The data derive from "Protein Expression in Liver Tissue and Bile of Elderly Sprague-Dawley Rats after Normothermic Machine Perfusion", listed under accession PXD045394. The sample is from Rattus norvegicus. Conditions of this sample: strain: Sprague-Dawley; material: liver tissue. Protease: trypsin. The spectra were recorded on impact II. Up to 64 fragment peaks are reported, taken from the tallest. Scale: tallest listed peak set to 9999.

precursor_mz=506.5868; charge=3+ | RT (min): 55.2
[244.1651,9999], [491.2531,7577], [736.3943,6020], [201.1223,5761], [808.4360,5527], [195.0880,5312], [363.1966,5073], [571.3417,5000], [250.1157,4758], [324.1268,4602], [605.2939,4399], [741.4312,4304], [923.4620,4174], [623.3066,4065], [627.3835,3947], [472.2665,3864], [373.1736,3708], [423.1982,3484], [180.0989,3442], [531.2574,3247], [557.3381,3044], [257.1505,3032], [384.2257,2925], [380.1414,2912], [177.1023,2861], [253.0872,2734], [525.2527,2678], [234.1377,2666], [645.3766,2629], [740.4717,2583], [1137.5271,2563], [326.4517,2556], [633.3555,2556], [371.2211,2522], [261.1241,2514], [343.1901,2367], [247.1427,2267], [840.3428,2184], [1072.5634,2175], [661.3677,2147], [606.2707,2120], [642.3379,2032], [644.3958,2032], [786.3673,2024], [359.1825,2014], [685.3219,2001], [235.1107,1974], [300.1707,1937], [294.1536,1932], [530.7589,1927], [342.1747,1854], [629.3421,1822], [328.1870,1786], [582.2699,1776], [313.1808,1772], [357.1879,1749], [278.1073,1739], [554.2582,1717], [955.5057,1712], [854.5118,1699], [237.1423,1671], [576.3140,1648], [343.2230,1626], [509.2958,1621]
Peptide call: MNVLHDFGIQSTR
Assignment confidence: 0.90
Modified residues: none; Molecular formula: C65H104N20O20S; Precursor error: -4.7 ppm; Matched intensity: 14%; Bond coverage: 6 of 12; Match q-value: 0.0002; Source protein: Glucose-6-phosphatase catalytic subunit 1 (G6pc1, P43428); Protein positions: 5-17; Protein's organism: Rattus norvegicus; Observed mass: 1516.739 Da
Assigned peaks: 491.2531 y4, 808.4360 y7, 363.1966 y3, 923.4620 y8, 661.3677 y6, 530.7589 y9++